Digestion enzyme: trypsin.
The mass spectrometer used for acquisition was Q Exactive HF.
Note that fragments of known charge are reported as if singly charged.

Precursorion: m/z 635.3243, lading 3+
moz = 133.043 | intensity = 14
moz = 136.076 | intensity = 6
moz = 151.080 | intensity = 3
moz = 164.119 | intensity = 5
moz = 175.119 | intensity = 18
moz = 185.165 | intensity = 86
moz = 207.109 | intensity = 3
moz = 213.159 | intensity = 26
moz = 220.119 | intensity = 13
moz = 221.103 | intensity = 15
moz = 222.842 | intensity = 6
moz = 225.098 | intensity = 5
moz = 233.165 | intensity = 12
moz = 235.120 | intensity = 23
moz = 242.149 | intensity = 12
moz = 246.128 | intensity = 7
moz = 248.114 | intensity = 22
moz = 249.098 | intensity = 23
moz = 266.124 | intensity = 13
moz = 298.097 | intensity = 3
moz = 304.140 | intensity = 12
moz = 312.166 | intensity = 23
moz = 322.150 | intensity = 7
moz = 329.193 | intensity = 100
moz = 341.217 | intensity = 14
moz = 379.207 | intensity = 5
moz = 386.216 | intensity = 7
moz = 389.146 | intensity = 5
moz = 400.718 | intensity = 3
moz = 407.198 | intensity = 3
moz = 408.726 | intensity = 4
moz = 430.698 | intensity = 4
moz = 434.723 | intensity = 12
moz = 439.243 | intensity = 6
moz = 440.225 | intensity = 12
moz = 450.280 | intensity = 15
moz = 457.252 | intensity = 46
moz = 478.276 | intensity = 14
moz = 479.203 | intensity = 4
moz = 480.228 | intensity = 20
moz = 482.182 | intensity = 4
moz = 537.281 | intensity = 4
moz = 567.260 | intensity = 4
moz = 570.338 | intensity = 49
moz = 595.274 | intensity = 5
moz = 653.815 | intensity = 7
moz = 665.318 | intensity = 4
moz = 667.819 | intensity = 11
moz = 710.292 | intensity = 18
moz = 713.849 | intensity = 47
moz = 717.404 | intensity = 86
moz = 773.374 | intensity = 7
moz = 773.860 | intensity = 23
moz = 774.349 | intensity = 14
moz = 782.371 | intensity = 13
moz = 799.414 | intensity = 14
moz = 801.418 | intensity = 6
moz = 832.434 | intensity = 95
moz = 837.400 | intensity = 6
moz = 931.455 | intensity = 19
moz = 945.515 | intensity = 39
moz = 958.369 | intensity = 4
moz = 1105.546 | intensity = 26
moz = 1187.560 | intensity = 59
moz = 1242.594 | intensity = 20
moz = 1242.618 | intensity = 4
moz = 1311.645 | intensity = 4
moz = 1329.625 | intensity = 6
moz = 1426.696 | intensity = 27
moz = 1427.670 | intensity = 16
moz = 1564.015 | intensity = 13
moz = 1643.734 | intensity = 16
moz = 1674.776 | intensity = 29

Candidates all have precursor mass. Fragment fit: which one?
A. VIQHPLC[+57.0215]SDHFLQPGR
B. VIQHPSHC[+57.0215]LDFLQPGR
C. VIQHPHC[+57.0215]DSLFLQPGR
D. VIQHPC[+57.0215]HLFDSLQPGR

B, that is, VIQHPSHC[+57.0215]LDFLQPGR.

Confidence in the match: very strong, 99%
Assignments:
mz,ion
175.119,y1
329.193,y3
457.252,y4
570.338,y5
717.404,y6
832.434,y7
945.515,y8
1105.546,y9
1242.594,y10
1329.625,y11
665.318,y11^2
1426.696,y12
713.849,y12^2
782.371,y13^2
213.159,b2
341.217,b3
478.276,b4
799.414,b7
480.228,b8^2
1187.560,b10
667.819,b11^2
312.166,y3-NH3
439.243,y4-H2O
440.225,y4-NH3
773.374,y13-H2O^2
773.860,y13-NH3^2
1674.776,y14-NH3
837.400,y14-H2O^2
185.165,a2
450.280,a4
225.098,internal SH
235.120,internal HP
242.149,internal IQ
266.124,internal QH
298.097,internal HC[+57.0215]
304.140,internal HPS-H2O
322.150,internal HPS
379.207,internal IQH
389.146,internal C[+57.0215]LD
482.182,internal PSHC[+57.0215]
710.292,internal PSHC[+57.0215]LD
133.043,imm. C(cam)